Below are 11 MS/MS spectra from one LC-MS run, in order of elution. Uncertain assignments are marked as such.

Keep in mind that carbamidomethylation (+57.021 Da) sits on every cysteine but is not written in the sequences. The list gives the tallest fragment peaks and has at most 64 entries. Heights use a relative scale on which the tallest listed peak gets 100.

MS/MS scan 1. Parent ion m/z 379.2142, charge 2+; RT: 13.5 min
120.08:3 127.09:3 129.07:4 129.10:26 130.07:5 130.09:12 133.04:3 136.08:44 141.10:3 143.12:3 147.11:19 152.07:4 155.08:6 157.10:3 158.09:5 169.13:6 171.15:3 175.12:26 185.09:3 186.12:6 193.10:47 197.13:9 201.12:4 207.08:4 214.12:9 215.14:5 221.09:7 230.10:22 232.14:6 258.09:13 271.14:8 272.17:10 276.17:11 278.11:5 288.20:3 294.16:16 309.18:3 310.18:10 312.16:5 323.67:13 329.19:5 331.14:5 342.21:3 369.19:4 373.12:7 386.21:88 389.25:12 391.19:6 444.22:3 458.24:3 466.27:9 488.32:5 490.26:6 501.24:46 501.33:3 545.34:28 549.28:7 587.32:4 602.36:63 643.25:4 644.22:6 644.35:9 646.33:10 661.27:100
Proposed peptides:
* LGPVDTR 0.90
Elemental formula: C32H56N10O11
Calculated monoisotopic mass: 756.4130 Da
Mass error: +1.1 ppm
Neutral mass: 756.414 Da
Specificity: one end was not made by the enzyme
Explained peaks:
120.08 3 n/a
127.09 3 n/a
129.07 4 n/a
129.10 26 n/a
130.07 5 n/a
130.09 12 n/a
133.04 3 n/a
136.08 44 n/a
141.10 3 n/a
143.12 3 a2
147.11 19 n/a
152.07 4 n/a
155.08 6 n/a
157.10 3 n/a
158.09 5 y1-17
169.13 6 n/a
171.15 3 n/a
175.12 26 y1
185.09 3 n/a
186.12 6 n/a
193.10 47 n/a
197.13 9 n/a
201.12 4 n/a
207.08 4 n/a
214.12 9 n/a
215.14 5 n/a
221.09 7 n/a
230.10 22 n/a
232.14 6 n/a
258.09 13 n/a
271.14 8 n/a
272.17 10 n/a
276.17 11 y2
278.11 5 n/a
288.20 3 n/a
294.16 16 y5^2
309.18 3 n/a
310.18 10 n/a
312.16 5 n/a
323.67 13 n/a
329.19 5 n/a
331.14 5 n/a
342.21 3 n/a
369.19 4 n/a
373.12 7 n/a
386.21 88 n/a
389.25 12 n/a
391.19 6 y3
444.22 3 n/a
458.24 3 n/a
466.27 9 n/a
488.32 5 n/a
490.26 6 y4
501.24 46 n/a
501.33 3 n/a
545.34 28 n/a
549.28 7 n/a
587.32 4 y5
602.36 63 n/a
643.25 4 n/a
644.22 6 n/a
644.35 9 n/a
646.33 10 n/a
661.27 100 n/a

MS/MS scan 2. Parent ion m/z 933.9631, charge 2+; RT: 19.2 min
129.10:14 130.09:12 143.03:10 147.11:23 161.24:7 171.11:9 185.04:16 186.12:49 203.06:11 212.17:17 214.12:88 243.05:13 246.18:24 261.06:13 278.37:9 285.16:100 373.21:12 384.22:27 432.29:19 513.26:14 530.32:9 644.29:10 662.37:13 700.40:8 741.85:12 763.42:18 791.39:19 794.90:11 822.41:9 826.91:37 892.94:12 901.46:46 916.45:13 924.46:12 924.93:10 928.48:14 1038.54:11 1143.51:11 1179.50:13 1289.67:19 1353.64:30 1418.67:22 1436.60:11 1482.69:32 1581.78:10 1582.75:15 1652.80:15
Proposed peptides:
* NVAVEGEEM[+15.9949]KTTESVVK at M+1 0.99
Elemental formula: C77H132N20O31S
Calculated monoisotopic mass: 1864.9088 Da
Neutral mass: 1865.912 Da (M+1 peak)
Explained peaks:
129.10 14 y1-18
130.09 12 y1-17
143.03 10 n/a
147.11 23 y1
161.24 7 n/a
171.11 9 internal VA
185.04 16 n/a
186.12 49 a2
203.06 11 n/a
212.17 17 n/a
214.12 88 b2
243.05 13 n/a
246.18 24 y2
261.06 13 n/a
278.37 9 n/a
285.16 100 b3
373.21 12 n/a
384.22 27 b4
432.29 19 y4
513.26 14 b5
530.32 9 n/a
644.29 10 b12-18^2
662.37 13 y6
700.40 8 n/a
741.85 12 y13^2
763.42 18 y7
791.39 19 y14^2
794.90 11 n/a
822.41 9 n/a
826.91 37 y15^2
892.94 12 n/a
901.46 46 precursor-64^2
916.45 13 n/a
924.46 12 precursor-18^2
924.93 10 n/a
928.48 14 n/a
1038.54 11 y9
1143.51 11 n/a
1179.50 13 n/a
1289.67 19 n/a
1353.64 30 y12
1418.67 22 n/a
1436.60 11 n/a
1482.69 32 y13
1581.78 10 y14
1582.75 15 n/a
1652.80 15 y15

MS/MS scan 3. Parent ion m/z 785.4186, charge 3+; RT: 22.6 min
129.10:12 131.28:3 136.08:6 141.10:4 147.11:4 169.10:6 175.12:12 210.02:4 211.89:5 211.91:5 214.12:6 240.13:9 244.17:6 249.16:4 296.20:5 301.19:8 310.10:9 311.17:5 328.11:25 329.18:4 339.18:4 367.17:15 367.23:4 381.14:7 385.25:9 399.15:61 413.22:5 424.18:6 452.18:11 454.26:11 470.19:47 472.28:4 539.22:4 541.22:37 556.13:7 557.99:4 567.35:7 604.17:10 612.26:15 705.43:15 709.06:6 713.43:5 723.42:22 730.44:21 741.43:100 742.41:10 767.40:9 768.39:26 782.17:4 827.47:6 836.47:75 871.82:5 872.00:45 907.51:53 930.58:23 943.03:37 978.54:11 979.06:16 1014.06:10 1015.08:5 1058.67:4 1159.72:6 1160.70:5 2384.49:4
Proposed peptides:
* [+27.9949]-DSPAAAAAPDGATATKPKPPPIGPK 0.55
* DS[+27.9949]PAAAAAPDGATATKPKPPPIGPK 0.30
Neutral mass: 2353.234 Da
Explained peaks (best match):
129.10 12 y1-18
131.28 3 n/a
136.08 6 n/a
141.10 4 internal PA-28
147.11 4 y1
169.10 6 internal PA
175.12 12 n/a
210.02 4 n/a
211.89 5 n/a
211.91 5 n/a
214.12 6 internal AAA
240.13 9 internal PAA
244.17 6 y2
249.16 4 n/a
296.20 5 n/a
301.19 8 y3
310.10 9 b3-18
311.17 5 internal PAAA
328.11 25 b3
329.18 4 n/a
339.18 4 n/a
367.17 15 n/a
367.23 4 n/a
381.14 7 b4-18
385.25 9 n/a
399.15 61 b4
413.22 5 n/a
424.18 6 n/a
452.18 11 b5-18
454.26 11 n/a
470.19 47 b5
472.28 4 n/a
539.22 4 n/a
541.22 37 b6
556.13 7 n/a
557.99 4 n/a
567.35 7 n/a
604.17 10 n/a
612.26 15 b7
705.43 15 y7
709.06 6 n/a
713.43 5 n/a
723.42 22 n/a
730.44 21 y15^2
741.43 100 n/a
742.41 10 n/a
767.40 9 n/a
768.39 26 n/a
782.17 4 n/a
827.47 6 y17-18^2
836.47 75 y17^2
871.82 5 n/a
872.00 45 y18^2
907.51 53 y19^2
930.58 23 y9
943.03 37 y20^2
978.54 11 y21^2
979.06 16 n/a
1014.06 10 y22^2
1015.08 5 n/a
1058.67 4 y10
1159.72 6 y11
1160.70 5 n/a
2384.49 4 n/a

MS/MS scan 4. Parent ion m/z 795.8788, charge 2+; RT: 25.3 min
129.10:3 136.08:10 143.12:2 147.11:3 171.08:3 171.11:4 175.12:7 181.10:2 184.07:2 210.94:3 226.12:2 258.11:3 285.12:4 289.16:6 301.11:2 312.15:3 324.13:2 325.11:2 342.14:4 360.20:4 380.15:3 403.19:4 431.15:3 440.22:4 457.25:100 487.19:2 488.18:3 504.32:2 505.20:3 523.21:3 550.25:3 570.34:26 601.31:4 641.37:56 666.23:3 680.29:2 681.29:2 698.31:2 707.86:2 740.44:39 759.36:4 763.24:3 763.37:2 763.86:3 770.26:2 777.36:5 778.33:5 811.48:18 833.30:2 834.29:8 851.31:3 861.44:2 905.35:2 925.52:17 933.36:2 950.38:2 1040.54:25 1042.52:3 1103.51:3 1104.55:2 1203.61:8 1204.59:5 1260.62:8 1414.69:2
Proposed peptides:
* GGST[+27.9949]GYDNAVALPAGGR 0.60
* GGS[+27.9949]TGYDNAVALPAGGR 0.15
* [+27.9949]-GGSTGYDNAVALPAGGR 0.10
Neutral mass: 1589.743 Da
Explained peaks (best match):
129.10 3 n/a
136.08 10 immonium Y
143.12 2 internal AV-28
147.11 3 n/a
171.08 3 n/a
171.11 4 internal AV
175.12 7 y1
181.10 2 n/a
184.07 2 b3-18
210.94 3 n/a
226.12 2 internal PAG
258.11 3 n/a
285.12 4 n/a
289.16 6 y3
301.11 2 internal DNA
312.15 3 n/a
324.13 2 n/a
325.11 2 n/a
342.14 4 n/a
360.20 4 y4
380.15 3 n/a
403.19 4 n/a
431.15 3 n/a
440.22 4 y5-17
457.25 100 y5
487.19 2 n/a
488.18 3 n/a
504.32 2 n/a
505.20 3 n/a
523.21 3 n/a
550.25 3 n/a
570.34 26 y6
601.31 4 n/a
641.37 56 y7
666.23 3 n/a
680.29 2 n/a
681.29 2 n/a
698.31 2 n/a
707.86 2 n/a
740.44 39 y8
759.36 4 n/a
763.24 3 n/a
763.37 2 n/a
763.86 3 n/a
770.26 2 n/a
777.36 5 n/a
778.33 5 n/a
811.48 18 y9
833.30 2 b9-18
834.29 8 b9-17
851.31 3 b9
861.44 2 n/a
905.35 2 n/a
925.52 17 y10
933.36 2 b10-17
950.38 2 b10
1040.54 25 y11
1042.52 3 n/a
1103.51 3 n/a
1104.55 2 n/a
1203.61 8 y12
1204.59 5 n/a
1260.62 8 y13
1414.69 2 n/a

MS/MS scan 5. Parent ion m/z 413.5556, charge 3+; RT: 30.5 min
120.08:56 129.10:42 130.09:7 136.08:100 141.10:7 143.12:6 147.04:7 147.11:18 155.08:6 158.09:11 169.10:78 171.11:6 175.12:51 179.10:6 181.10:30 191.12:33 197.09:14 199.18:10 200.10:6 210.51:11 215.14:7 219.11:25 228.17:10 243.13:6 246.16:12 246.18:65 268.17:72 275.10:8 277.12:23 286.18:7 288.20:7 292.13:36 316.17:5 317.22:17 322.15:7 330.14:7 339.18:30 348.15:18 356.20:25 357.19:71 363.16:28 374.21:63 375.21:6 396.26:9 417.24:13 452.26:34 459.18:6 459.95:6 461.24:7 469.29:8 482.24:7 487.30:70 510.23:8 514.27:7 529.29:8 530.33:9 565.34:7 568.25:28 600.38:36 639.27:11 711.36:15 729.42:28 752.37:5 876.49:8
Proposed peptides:
* YQAFELIQAR 0.75
Neutral mass: 1237.645 Da
Explained peaks:
120.08 56 immonium F
129.10 42 n/a
130.09 7 n/a
136.08 100 immonium Y
141.10 7 n/a
143.12 6 n/a
147.04 7 n/a
147.11 18 n/a
155.08 6 n/a
158.09 11 y1-17
169.10 78 n/a
171.11 6 n/a
175.12 51 y1
179.10 6 y3-17^2
181.10 30 n/a
191.12 33 internal AF-28
197.09 14 n/a
199.18 10 n/a
200.10 6 internal QA
210.51 11 n/a
215.14 7 internal EL-28
219.11 25 internal AF
228.17 10 n/a
243.13 6 internal EL
246.16 12 y2
246.18 65 n/a
268.17 72 n/a
275.10 8 b2-17
277.12 23 internal FE
286.18 7 n/a
288.20 7 n/a
292.13 36 b2
316.17 5 n/a
317.22 17 n/a
322.15 7 n/a
330.14 7 internal AFE-18
339.18 30 n/a
348.15 18 internal AFE
356.20 25 y3-18
357.19 71 y3-17
363.16 28 b3
374.21 63 y3
375.21 6 n/a
396.26 9 n/a
417.24 13 n/a
452.26 34 n/a
459.18 6 n/a
459.95 6 n/a
461.24 7 internal AFEL
469.29 8 y4-18
482.24 7 a4
487.30 70 y4
510.23 8 b4
514.27 7 n/a
529.29 8 y9-18^2
530.33 9 n/a
565.34 7 n/a
568.25 28 n/a
600.38 36 y5
639.27 11 b5
711.36 15 n/a
729.42 28 y6
752.37 5 n/a
876.49 8 y7

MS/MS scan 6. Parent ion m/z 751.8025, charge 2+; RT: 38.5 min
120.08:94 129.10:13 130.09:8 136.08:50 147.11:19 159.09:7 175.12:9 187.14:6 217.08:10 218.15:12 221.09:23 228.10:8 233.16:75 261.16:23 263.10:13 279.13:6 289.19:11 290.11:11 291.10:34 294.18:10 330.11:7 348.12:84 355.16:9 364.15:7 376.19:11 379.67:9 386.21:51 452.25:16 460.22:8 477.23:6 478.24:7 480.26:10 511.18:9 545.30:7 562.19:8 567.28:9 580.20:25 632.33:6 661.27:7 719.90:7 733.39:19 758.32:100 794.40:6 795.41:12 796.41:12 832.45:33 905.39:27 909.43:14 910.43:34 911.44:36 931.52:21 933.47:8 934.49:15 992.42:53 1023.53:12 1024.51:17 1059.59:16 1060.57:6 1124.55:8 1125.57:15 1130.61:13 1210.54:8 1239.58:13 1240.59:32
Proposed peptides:
* [+27.9949]-DFGYSFPCDGPGR 0.75
Neutral mass: 1501.590 Da
Explained peaks:
120.08 94 immonium F
129.10 13 n/a
130.09 8 n/a
136.08 50 immonium Y
147.11 19 n/a
159.09 7 n/a
175.12 9 y1
187.14 6 n/a
217.08 10 n/a
218.15 12 n/a
221.09 23 internal GY
228.10 8 n/a
233.16 75 n/a
261.16 23 n/a
263.10 13 a2
279.13 6 n/a
289.19 11 n/a
290.11 11 n/a
291.10 34 b2
294.18 10 n/a
330.11 7 b3-18
348.12 84 b3
355.16 9 n/a
364.15 7 n/a
376.19 11 n/a
379.67 9 y7^2
386.21 51 y4
452.25 16 n/a
460.22 8 n/a
477.23 6 n/a
478.24 7 n/a
480.26 10 n/a
511.18 9 b4
545.30 7 n/a
562.19 8 n/a
567.28 9 n/a
580.20 25 b5-18
632.33 6 n/a
661.27 7 y6
719.90 7 n/a
733.39 19 n/a
758.32 100 y7
794.40 6 n/a
795.41 12 n/a
796.41 12 n/a
832.45 33 n/a
905.39 27 y8
909.43 14 n/a
910.43 34 n/a
911.44 36 n/a
931.52 21 n/a
933.47 8 n/a
934.49 15 n/a
992.42 53 y9
1023.53 12 n/a
1024.51 17 n/a
1059.59 16 n/a
1060.57 6 n/a
1124.55 8 n/a
1125.57 15 n/a
1130.61 13 n/a
1210.54 8 n/a
1239.58 13 n/a
1240.59 32 n/a

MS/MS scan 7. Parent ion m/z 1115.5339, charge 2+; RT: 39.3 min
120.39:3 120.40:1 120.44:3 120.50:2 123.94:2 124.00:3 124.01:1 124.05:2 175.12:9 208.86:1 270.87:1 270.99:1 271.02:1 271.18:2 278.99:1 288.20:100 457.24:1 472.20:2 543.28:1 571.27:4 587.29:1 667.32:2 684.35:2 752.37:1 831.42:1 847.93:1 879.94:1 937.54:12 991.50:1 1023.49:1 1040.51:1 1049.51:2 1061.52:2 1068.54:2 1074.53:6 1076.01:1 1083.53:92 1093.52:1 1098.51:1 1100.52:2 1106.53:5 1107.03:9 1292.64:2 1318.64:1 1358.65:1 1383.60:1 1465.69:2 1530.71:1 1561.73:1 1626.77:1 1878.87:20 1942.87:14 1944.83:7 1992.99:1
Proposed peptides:
* SPTGEVIFGGETM[+15.9949]RFW[+15.9949]DLR 0.70
Neutral mass: 2229.053 Da
Explained peaks:
120.39 3 n/a
120.40 1 n/a
120.44 3 n/a
120.50 2 n/a
123.94 2 n/a
124.00 3 n/a
124.01 1 n/a
124.05 2 n/a
175.12 9 y1
208.86 1 n/a
270.87 1 n/a
270.99 1 n/a
271.02 1 n/a
271.18 2 y2-17
278.99 1 n/a
288.20 100 y2
457.24 1 n/a
472.20 2 b5
543.28 1 a6
571.27 4 b6
587.29 1 y4-18
667.32 2 n/a
684.35 2 b7
752.37 1 y5
831.42 1 b8
847.93 1 y14-64^2
879.94 1 y14^2
937.54 12 n/a
991.50 1 y17-64^2
1023.49 1 y17^2
1040.51 1 n/a
1049.51 2 n/a
1061.52 2 n/a
1068.54 2 n/a
1074.53 6 n/a
1076.01 1 n/a
1083.53 92 precursor-64^2
1093.52 1 n/a
1098.51 1 n/a
1100.52 2 n/a
1106.53 5 precursor-18^2
1107.03 9 precursor-17^2
1292.64 2 n/a
1318.64 1 n/a
1358.65 1 n/a
1383.60 1 n/a
1465.69 2 n/a
1530.71 1 n/a
1561.73 1 n/a
1626.77 1 n/a
1878.87 20 b17-64
1942.87 14 b17
1944.83 7 n/a
1992.99 1 n/a

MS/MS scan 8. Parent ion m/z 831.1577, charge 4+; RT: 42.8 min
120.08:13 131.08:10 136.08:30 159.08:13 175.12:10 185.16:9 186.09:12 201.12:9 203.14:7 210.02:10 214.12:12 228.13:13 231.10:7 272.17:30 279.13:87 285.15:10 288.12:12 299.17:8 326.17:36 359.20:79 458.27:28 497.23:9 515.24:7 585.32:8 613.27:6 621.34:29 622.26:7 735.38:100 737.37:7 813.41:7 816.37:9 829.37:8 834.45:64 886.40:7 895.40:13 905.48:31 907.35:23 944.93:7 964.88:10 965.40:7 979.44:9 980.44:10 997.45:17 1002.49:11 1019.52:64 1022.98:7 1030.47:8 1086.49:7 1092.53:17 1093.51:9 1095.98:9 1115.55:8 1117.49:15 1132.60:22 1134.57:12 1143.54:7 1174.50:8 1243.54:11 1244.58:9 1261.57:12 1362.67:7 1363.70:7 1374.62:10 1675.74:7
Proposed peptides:
* SAEYM[+15.9949]THAPLGSLN[+0.9840]SVGGVATEINAVNYVSPR 0.80
* SAEYMTH[+15.9949]APLGSLN[+0.9840]SVGGVATEINAVNYVSPR 0.10
Neutral mass: 3320.602 Da
Explained peaks (best match):
120.08 13 n/a
131.08 10 a2
136.08 30 immonium Y
159.08 13 b2
175.12 10 y1
185.16 9 n/a
186.09 12 internal NA
201.12 9 internal SL
203.14 7 n/a
210.02 10 n/a
214.12 12 internal VN
228.13 13 internal IN
231.10 7 internal TE
272.17 30 y2
279.13 87 n/a
285.15 10 internal NAV
288.12 12 b3
299.17 8 internal INA
326.17 36 n/a
359.20 79 y3
458.27 28 y4
497.23 9 n/a
515.24 7 n/a
585.32 8 n/a
613.27 6 n/a
621.34 29 y5
622.26 7 n/a
735.38 100 y6
737.37 7 n/a
813.41 7 n/a
816.37 9 n/a
829.37 8 b16-18^2
834.45 64 y7
886.40 7 b18-18^2
895.40 13 b18^2
905.48 31 y8
907.35 23 b8
944.93 7 b19^2
964.88 10 n/a
965.40 7 n/a
979.44 9 n/a
980.44 10 b20^2
997.45 17 n/a
1002.49 11 y9-17
1019.52 64 y9
1022.98 7 n/a
1030.47 8 n/a
1086.49 7 b22-18^2
1092.53 17 n/a
1093.51 9 n/a
1095.98 9 n/a
1115.55 8 n/a
1117.49 15 b10
1132.60 22 y10
1134.57 12 n/a
1143.54 7 b23-17^2
1174.50 8 b11
1243.54 11 b12-18
1244.58 9 b25^2
1261.57 12 b12
1362.67 7 y12
1363.70 7 n/a
1374.62 10 b13
1675.74 7 b16

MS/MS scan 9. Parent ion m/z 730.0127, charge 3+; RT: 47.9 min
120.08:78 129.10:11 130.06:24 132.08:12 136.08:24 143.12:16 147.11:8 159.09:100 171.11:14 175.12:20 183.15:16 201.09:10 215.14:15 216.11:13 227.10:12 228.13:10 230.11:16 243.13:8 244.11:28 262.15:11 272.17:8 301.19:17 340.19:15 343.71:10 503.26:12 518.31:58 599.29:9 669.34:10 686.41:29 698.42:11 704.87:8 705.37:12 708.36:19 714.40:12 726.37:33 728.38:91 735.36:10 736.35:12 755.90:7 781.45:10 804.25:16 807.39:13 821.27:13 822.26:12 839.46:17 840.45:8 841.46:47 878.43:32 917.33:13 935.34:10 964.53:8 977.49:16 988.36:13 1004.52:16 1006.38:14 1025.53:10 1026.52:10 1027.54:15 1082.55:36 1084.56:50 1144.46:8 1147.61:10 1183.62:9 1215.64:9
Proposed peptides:
* AGSM[+15.9949]DNGDGIAVGWLGH[+15.9949]PVFR 0.40
Neutral mass: 2187.016 Da
Explained peaks:
120.08 78 immonium F
129.10 11 n/a
130.06 24 n/a
132.08 12 n/a
136.08 24 n/a
143.12 16 internal GI-28
147.11 8 n/a
159.09 100 immonium W
171.11 14 internal GI
175.12 20 y1
183.15 16 n/a
201.09 10 n/a
215.14 15 n/a
216.11 13 internal GW-28
227.10 12 n/a
228.13 10 internal AVG
230.11 16 n/a
243.13 8 n/a
244.11 28 internal GW
262.15 11 n/a
272.17 8 n/a
301.19 17 n/a
340.19 15 n/a
343.71 10 n/a
503.26 12 n/a
518.31 58 y4
599.29 9 n/a
669.34 10 n/a
686.41 29 n/a
698.42 11 n/a
704.87 8 n/a
705.37 12 n/a
708.36 19 n/a
714.40 12 n/a
726.37 33 n/a
728.38 91 y6
735.36 10 n/a
736.35 12 n/a
755.90 7 n/a
781.45 10 n/a
804.25 16 b9-17
807.39 13 n/a
821.27 13 b9
822.26 12 n/a
839.46 17 n/a
840.45 8 n/a
841.46 47 y7
878.43 32 n/a
917.33 13 b10-17
935.34 10 n/a
964.53 8 n/a
977.49 16 n/a
988.36 13 b11-17
1004.52 16 n/a
1006.38 14 n/a
1025.53 10 n/a
1026.52 10 n/a
1027.54 15 y8
1082.55 36 n/a
1084.56 50 y9
1144.46 8 b13-17
1147.61 10 n/a
1183.62 9 y10
1215.64 9 n/a

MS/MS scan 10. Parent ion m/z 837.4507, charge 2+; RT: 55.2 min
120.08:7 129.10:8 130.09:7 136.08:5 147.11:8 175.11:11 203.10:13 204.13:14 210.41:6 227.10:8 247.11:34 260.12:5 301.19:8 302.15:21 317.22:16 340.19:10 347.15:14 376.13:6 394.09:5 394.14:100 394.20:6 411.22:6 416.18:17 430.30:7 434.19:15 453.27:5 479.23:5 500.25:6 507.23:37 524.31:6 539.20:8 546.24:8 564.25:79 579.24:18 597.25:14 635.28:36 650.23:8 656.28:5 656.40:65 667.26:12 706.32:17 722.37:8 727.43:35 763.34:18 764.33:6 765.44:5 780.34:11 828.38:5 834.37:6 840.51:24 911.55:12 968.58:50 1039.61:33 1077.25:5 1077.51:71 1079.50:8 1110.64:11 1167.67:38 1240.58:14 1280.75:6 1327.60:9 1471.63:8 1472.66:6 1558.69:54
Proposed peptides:
* [+27.9949]-FAM[+15.9949]LGAAGAIAPEILGK 0.90
Elemental formula: C76H124N18O22S
Calculated monoisotopic mass: 1672.8858 Da
Mass error: +0.6 ppm
Neutral mass: 1672.887 Da
Explained peaks:
120.08 7 immonium F
129.10 8 y1-18
130.09 7 y1-17
136.08 5 n/a
147.11 8 y1
175.11 11 n/a
203.10 13 n/a
204.13 14 y2
210.41 6 n/a
227.10 8 internal PE
247.11 34 b2
260.12 5 n/a
301.19 8 n/a
302.15 21 n/a
317.22 16 y3
340.19 10 internal PEI
347.15 14 n/a
376.13 6 b3-18
394.09 5 n/a
394.14 100 b3
394.20 6 n/a
411.22 6 internal IAPE
416.18 17 n/a
430.30 7 y4
434.19 15 n/a
453.27 5 internal PEIL
479.23 5 a4
500.25 6 b5-64
507.23 37 b4
524.31 6 n/a
539.20 8 n/a
546.24 8 b5-18
564.25 79 b5
579.24 18 n/a
597.25 14 n/a
635.28 36 b6
650.23 8 n/a
656.28 5 n/a
656.40 65 y6
667.26 12 n/a
706.32 17 b7
722.37 8 n/a
727.43 35 y7
763.34 18 b8
764.33 6 n/a
765.44 5 n/a
780.34 11 n/a
828.38 5 n/a
834.37 6 b9
840.51 24 y8
911.55 12 y9
968.58 50 y10
1039.61 33 y11
1077.25 5 n/a
1077.51 71 n/a
1079.50 8 n/a
1110.64 11 y12
1167.67 38 y13
1240.58 14 n/a
1280.75 6 y14
1327.60 9 n/a
1471.63 8 n/a
1472.66 6 n/a
1558.69 54 n/a

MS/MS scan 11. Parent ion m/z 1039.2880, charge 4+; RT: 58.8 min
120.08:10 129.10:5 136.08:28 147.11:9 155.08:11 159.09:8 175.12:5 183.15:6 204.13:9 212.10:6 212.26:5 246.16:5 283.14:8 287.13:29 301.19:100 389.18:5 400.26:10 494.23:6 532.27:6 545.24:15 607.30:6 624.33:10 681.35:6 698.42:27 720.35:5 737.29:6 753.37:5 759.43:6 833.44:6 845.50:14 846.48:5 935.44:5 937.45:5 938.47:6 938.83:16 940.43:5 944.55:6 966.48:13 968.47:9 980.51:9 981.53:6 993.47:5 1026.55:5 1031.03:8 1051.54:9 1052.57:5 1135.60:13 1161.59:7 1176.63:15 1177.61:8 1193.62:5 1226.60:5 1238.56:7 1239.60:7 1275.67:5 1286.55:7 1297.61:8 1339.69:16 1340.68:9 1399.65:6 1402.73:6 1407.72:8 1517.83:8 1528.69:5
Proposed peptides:
* IGGGPLGEGLDPLYPGGAFDPLNLAEDPEAFSELKVKELK at M+1 0.35
* IGGGPLGEGLDPLYPGGAFDPLN[+0.9840]LAEDPEAFSELKVKELK 0.25
Neutral mass: 4153.123 Da (M+1 peak)
Explained peaks (best match):
120.08 10 immonium F
129.10 5 y1-18
136.08 28 immonium Y
147.11 9 y1
155.08 11 n/a
159.09 8 n/a
175.12 5 n/a
183.15 6 n/a
204.13 9 n/a
212.10 6 internal GGP
212.26 5 n/a
246.16 5 n/a
283.14 8 internal PGGA
287.13 29 n/a
301.19 100 n/a
389.18 5 n/a
400.26 10 n/a
494.23 6 n/a
532.27 6 n/a
545.24 15 internal PGGAFD
607.30 6 n/a
624.33 10 n/a
681.35 6 b8
698.42 27 n/a
720.35 5 n/a
737.29 6 n/a
753.37 5 n/a
759.43 6 y13^2
833.44 6 b10-18
845.50 14 n/a
846.48 5 n/a
935.44 5 n/a
937.45 5 n/a
938.47 6 n/a
938.83 16 y26^3
940.43 5 n/a
944.55 6 n/a
966.48 13 b11
968.47 9 n/a
980.51 9 n/a
981.53 6 n/a
993.47 5 n/a
1026.55 5 n/a
1031.03 8 n/a
1051.54 9 n/a
1052.57 5 n/a
1135.60 13 y20^2
1161.59 7 n/a
1176.63 15 b13
1177.61 8 n/a
1193.62 5 n/a
1226.60 5 n/a
1238.56 7 n/a
1239.60 7 n/a
1275.67 5 n/a
1286.55 7 n/a
1297.61 8 n/a
1339.69 16 b14
1340.68 9 n/a
1399.65 6 n/a
1402.73 6 n/a
1407.72 8 y26^2
1517.83 8 y13
1528.69 5 n/a

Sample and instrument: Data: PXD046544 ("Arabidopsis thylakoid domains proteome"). Species sampled: Arabidopsis thaliana. Recorded for this sample: strain: Col-0; genotype: wild type; material: thylakoid grana fraction. Protease for the digest: trypsin. The instrument in this experiment was Q Exactive; ions were fragmented by HCD.